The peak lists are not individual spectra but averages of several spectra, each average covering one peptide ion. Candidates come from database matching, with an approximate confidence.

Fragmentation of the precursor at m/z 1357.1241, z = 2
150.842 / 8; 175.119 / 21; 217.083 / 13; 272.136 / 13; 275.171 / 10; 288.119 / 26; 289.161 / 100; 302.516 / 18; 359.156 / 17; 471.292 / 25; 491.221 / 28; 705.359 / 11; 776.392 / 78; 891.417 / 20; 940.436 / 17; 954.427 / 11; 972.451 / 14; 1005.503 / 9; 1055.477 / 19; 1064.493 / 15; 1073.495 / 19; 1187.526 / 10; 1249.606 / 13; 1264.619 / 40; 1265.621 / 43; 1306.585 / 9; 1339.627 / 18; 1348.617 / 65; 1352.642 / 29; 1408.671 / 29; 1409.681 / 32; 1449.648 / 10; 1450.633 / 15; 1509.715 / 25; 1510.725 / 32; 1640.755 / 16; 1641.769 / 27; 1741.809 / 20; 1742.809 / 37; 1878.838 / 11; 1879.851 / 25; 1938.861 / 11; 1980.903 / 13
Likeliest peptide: SEAALDFTHTMTGSPYIDATISDNR
Confidence: 99%
Close rivals: none found
Calculated mass: 2712.2337 Da
Matched intensity: 76%
Bond coverage: 15 of 24
Order taken from the database: S1-E2, L5-H9, G13-S14, P15-I17, S22-D23
Peak labels:
y1 +R: 175.119
y2 +N: 289.161
y4 +SD: 491.221
y6 +TI: 705.359
y7 +A: 776.392
y8 +D: 891.417
y11 +PYI: 1264.619
y13 +GS: 1408.671
y14 +T: 1509.715
y15 +M: 1640.755
y16 +T: 1741.809
b2 +SE: 217.083
b3 +A: 288.119
b4 +A: 359.156
b9: 972.451
b10 +T: 1073.495
b14: 1449.648
b20²⁺: 1055.477
y2-NH3: 272.136
b9-H2O: 954.427
precursor-NH3²⁺: 1348.617
y11 M+1: 1265.621
y13 M+1: 1409.681
b14 M+1: 1450.633
y14 M+1: 1510.725
y15 M+1: 1641.769
y16 M+1: 1742.809

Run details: Species sampled: Escherichia coli. Fragmentation | HCD.